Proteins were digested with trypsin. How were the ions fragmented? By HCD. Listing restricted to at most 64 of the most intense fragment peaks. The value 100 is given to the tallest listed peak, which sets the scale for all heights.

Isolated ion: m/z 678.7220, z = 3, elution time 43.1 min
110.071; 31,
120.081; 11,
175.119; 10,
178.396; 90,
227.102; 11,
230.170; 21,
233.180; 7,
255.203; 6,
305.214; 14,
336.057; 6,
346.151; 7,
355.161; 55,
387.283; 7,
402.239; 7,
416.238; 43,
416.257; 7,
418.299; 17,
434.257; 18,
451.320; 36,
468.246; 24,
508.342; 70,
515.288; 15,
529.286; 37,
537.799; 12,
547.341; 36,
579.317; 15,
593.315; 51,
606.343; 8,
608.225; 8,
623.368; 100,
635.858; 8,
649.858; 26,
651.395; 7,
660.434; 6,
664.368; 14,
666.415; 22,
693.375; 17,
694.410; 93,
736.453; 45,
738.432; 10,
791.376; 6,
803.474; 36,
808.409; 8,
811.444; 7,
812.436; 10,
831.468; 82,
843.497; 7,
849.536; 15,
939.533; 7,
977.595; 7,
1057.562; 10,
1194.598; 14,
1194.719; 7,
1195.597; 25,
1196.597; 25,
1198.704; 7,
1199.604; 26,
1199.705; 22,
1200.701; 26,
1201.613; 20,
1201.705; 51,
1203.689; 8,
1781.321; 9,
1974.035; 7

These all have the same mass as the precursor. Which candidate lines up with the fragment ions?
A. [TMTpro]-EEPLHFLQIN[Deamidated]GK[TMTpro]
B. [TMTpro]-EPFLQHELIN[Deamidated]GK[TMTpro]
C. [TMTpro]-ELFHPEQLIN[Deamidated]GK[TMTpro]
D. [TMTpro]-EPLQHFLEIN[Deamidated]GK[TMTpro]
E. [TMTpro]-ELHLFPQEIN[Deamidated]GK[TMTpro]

Final answer: C, [TMTpro]-ELFHPEQLIN[Deamidated]GK[TMTpro].

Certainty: 0.99
Peak assignments:
| m/z | ion |
|---|---|
| 110.071 | imm. H |
| 120.081 | imm. F |
| 227.102 | internal PE |
| 305.214 | cleaved tag |
| 355.161 | internal PEQ |
| 416.238 | b4(2+) |
| 434.257 | b1 |
| 451.320 | y1 |
| 468.246 | internal PEQL |
| 508.342 | y2 |
| 529.286 | b6(2+) |
| 547.341 | b2 |
| 593.315 | b7(2+) |
| 606.343 | y3-NH3 |
| 623.368 | y3 |
| 649.858 | b8(2+) |
| 666.415 | a3 |
| 694.410 | b3 |
| 736.453 | y4 |
| 803.474 | a4 |
| 831.468 | b4 |
| 849.536 | y5 |
| 977.595 | y6 |
| 1057.562 | b6 |
| 1203.689 | y8 |